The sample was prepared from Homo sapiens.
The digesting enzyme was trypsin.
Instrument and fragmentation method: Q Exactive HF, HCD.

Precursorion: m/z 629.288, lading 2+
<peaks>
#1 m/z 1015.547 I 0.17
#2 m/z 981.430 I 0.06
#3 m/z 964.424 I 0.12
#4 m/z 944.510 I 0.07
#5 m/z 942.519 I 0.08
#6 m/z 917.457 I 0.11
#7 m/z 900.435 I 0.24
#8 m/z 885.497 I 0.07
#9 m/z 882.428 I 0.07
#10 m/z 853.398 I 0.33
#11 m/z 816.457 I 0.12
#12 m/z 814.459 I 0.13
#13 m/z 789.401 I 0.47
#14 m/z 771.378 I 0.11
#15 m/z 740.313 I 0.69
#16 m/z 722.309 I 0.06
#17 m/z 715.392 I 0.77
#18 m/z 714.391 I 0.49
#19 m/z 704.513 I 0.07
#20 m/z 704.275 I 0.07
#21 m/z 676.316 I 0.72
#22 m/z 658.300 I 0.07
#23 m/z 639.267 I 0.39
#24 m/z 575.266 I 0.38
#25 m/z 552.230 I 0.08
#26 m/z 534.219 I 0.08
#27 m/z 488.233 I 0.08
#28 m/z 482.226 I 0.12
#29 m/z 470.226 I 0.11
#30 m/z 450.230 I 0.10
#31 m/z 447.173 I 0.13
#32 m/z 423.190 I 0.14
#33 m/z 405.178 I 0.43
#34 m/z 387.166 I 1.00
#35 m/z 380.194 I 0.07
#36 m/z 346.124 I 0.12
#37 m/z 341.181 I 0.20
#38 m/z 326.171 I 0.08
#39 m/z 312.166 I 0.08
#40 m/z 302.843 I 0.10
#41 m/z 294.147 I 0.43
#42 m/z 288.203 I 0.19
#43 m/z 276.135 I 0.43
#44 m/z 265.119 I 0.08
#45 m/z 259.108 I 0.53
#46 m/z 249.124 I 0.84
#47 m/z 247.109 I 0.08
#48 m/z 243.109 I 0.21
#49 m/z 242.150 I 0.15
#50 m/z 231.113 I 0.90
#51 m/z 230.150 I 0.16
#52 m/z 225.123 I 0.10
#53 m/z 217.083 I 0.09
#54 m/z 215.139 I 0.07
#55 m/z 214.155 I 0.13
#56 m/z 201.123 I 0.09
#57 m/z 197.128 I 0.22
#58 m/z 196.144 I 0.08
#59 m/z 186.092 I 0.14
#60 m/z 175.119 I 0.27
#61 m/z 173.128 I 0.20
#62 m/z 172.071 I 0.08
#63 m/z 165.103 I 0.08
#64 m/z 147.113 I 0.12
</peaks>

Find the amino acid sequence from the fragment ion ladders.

The precursor, m/z 629.288 with charge state 2+, has neutral mass 1256.561 Da.

y series, reading in from the C-terminus, initial value water plus a proton (19.018):
y1 147.113: +128.095 = K
y2 294.147: +147.034 = M(+15.99)
y3 423.190: +129.043 = E
y4 552.230: +129.040 = E
y5 639.267: +87.037 = S
y6 740.313: +101.046 = T
y7 853.398: +113.085 = L/I
Subtract the last y ion from the whole peptide (MH+): 404.17 = unidentified residues

b ladder as read from the N-terminus, with a proton (1.007) as the base:
b? 405.178: +404.171 = unidentified residues
b? 964.424: +559.246 = unidentified residues
Between the last b ion and the whole peptide (MH+ - H2O): 275.13 = maybe F + Q, or K + M(+15.99); order not shown

These singly charged ions give only part of the sequence: <gap 404.171>LTSEEM[Oxidation]K. Read L as L or I.

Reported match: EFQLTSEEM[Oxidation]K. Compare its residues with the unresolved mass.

404.171 Da is EFQ, whose residues add up to 404.170.
Its calculated mass is 1256.559 Da, and the precursor gives 1256.561.

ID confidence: secure, 99%
Ions assigned: 147.113 is y_1, 230.150 is y_2-64, 249.124 is a_2, 259.108 is b_2-18, 294.147 is y_2, 346.124 is int. SEE, 387.166 is b_3-18, 405.178 is b_3, 423.190 is y_3, 447.173 is int. TSEE, 482.226 is y_8-18^2+, 488.233 is y_4-64, 534.219 is y_4-18, 552.230 is y_4, 575.266 is y_5-64, 639.267 is y_5, 676.316 is y_6-64, 722.309 is y_6-18, 740.313 is y_6, 789.401 is y_7-64, 853.398 is y_7, 917.457 is y_8-64, 964.424 is b_8